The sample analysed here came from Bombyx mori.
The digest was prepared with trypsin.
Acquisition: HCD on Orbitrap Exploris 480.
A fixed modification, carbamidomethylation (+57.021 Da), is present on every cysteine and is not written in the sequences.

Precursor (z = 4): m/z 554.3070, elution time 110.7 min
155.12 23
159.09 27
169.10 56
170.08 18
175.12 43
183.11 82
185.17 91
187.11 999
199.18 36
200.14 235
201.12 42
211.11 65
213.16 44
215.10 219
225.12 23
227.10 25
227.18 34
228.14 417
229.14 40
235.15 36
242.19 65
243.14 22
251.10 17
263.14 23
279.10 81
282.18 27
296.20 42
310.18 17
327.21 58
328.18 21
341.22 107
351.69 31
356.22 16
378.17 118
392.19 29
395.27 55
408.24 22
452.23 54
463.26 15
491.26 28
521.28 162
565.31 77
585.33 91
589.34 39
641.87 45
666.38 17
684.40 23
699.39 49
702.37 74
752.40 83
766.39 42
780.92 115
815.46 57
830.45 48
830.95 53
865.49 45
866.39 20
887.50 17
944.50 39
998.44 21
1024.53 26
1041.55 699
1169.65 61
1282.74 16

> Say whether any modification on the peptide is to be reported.
No.

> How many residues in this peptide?
The peptide is 18 residues long.

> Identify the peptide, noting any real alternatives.
DVLNLVYDIKPELHINYR, probability 0.99

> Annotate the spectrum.
  175.12 y1+
  185.17 int(VL-CO)
  187.11 a2+
  200.14 int(LN-CO)
  213.16 int(VL)
  215.10 b2+
  225.12 int(EL-H2O)
  227.10 int(PE)
  228.14 int(LN)
  235.15 int(VY-CO)
  242.19 int(IK)
  243.14 int(EL)
  251.10 int(YD-CO)
  263.14 int(VY)
  279.10 int(YD)
  310.18 b3-H2O+
  327.21 int(VLN)
  341.22 int(LNL)
  351.69 y5++
  378.17 int(VYD)
  392.19 int(YDI)
  452.23 y3+
  491.26 int(LVYD)
  521.28 y8++
  565.31 y4+
  585.33 y9++
  641.87 y10++
  699.39 y11++
  702.37 y5+
  780.92 y12++
  815.46 y6+
  830.45 y13++
  830.95 y13++ isotope
  944.50 y7+
  1024.53 y8-NH3+
  1041.55 y8+
  1169.65 y9+
  1282.74 y10+
Likely co-fragmented peptide: ILEVTQILYSNIQK (3+), giving b2+ 227.18, b3+ 356.22, y5+ 589.34, b6+ 684.40, y6+ 752.40, y7+ 865.49